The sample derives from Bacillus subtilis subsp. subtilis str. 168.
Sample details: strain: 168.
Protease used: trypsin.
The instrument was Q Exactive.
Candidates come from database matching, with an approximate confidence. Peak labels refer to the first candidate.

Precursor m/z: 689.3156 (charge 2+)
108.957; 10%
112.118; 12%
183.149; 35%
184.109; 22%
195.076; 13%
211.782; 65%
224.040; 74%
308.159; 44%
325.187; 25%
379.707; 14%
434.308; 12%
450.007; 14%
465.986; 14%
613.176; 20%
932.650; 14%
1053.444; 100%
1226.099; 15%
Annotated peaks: 184.109 a2+; 195.076 b2-NH3+; 308.159 b3-NH3+; 325.187 b3+; 1053.444 y10+
Candidates, best first:
  NPIGSENMTGMAR (confidence 60%)
  other (confidence 40%)
Measured neutral mass: 1376.617 Da